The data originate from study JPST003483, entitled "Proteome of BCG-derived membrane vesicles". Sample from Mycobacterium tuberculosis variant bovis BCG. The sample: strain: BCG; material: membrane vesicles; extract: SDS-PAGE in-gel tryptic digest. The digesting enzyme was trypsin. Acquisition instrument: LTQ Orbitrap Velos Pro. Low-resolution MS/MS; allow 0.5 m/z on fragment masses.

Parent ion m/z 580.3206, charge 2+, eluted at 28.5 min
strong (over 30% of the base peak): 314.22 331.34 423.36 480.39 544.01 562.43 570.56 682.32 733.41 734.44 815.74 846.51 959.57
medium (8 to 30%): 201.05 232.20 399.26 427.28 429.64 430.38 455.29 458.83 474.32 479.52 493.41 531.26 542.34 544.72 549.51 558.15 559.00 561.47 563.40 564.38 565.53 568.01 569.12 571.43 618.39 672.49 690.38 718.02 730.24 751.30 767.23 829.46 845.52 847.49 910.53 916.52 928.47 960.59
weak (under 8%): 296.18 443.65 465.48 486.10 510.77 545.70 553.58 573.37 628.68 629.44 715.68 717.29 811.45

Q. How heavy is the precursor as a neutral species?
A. 1158.627 Da, found by subtracting 1.00728 from the m/z and multiplying the difference by 2.

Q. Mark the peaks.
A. 232.20 is y2 | 331.34 is y3 | 430.38 is y4 | 531.26 is y5 | 618.39 is y6 | 733.41 is y7 | 846.51 is y8 | 959.57 is y9 | 480.39 is y9^2+ | 201.05 is b2 | 314.22 is b3 | 427.28 is b4 | 542.34 is b5 | 629.44 is b6 | 730.24 is b7 | 829.46 is b8 | 928.47 is b9 | 296.18 is b3-H2O | 811.45 is b8-H2O | 910.53 is b9-H2O | 399.26 is a4 | 734.44 is y7 isotope | 847.49 is y8 isotope | 960.59 is y9 isotope

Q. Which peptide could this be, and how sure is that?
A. AELIDSTVVGR (0.99)